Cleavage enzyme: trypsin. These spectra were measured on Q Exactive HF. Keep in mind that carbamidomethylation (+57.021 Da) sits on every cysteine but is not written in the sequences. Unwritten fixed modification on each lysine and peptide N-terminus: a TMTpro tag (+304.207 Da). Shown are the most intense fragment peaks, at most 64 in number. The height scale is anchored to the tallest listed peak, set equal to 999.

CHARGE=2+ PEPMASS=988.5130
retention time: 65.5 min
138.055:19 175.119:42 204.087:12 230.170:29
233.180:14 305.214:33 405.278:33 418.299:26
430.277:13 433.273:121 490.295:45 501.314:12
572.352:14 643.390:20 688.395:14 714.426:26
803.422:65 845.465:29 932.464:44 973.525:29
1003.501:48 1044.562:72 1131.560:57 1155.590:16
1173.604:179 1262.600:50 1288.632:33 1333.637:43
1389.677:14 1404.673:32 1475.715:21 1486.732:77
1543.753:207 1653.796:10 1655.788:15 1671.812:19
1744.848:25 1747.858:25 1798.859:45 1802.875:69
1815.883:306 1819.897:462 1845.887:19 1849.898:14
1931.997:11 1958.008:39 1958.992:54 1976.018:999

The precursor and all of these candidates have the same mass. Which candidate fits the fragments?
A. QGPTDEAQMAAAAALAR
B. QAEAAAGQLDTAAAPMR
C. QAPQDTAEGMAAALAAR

(A)
Matched b and y fragment ions: 25 for A, 3 for B and 10 for C.

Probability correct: 0.99
Fragment annotation: 175.119 y1; 305.214 cleaved tag; 405.278 a1; 430.277 y4; 433.273 b1; 490.295 b2; 501.314 y5; 572.352 y6; 643.390 y7; 688.395 b4; 714.426 y8; 803.422 b5; 845.465 y9; 932.464 b6; 973.525 y10; 1003.501 b7; 1044.562 y11; 1131.560 b8; 1155.590 y12-H2O; 1173.604 y12; 1262.600 b9; 1288.632 y13; 1333.637 b10; 1389.677 y14; 1404.673 b11; 1475.715 b12; 1486.732 y15; 1543.753 y16; 1976.018 precursor